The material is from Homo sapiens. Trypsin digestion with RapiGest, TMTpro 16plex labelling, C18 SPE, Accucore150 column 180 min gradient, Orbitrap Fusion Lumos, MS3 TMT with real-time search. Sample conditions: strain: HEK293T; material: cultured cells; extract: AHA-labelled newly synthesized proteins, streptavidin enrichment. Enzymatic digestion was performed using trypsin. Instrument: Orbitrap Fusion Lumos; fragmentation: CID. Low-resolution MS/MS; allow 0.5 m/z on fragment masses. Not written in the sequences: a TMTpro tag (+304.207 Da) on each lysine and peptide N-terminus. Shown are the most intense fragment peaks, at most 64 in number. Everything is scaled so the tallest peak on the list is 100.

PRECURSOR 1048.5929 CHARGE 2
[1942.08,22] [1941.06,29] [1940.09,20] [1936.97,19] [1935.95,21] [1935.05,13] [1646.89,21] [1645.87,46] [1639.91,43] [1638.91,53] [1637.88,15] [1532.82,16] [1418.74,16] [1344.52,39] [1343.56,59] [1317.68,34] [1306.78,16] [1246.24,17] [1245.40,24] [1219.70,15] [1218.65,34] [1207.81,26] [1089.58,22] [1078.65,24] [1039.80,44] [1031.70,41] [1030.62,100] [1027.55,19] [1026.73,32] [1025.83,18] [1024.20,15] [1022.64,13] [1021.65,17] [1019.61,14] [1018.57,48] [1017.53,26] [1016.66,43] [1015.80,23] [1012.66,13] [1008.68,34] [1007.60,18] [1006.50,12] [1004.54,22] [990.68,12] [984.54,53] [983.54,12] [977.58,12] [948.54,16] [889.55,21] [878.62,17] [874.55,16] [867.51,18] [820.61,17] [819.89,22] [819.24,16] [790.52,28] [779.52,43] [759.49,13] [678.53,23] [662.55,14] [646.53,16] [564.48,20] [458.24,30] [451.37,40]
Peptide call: TQQQVEAEVTNIK
Confidence in the match: 99%
Mods: only the fixed ones
Calculated mass: 2095.1770 Da
Precursor mass error: -2.8 ppm
Explained intensity: 35%
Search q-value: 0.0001
From protein: COP9 signalosome complex subunit 7b (COPS7B, Q9H9Q2)
Protein positions: 205-217
Species: Homo sapiens
Residues the ladder does not order: T1-Q4
Annotation:
451.37  y1
564.48  y2
678.53  y3
779.52  y4
878.62  y5
1007.60  y6
1078.65  y7
1207.81  y8
1306.78  y9
790.52  b4
889.55  b5
1018.57  b6
1089.58  b7
1218.65  b8
1317.68  b9
1418.74  b10
1532.82  b11
1645.87  b12
1039.80  precursor-H2O²⁺
1019.61  b6 M+1
1219.70  b8 M+1
1646.89  b12 M+1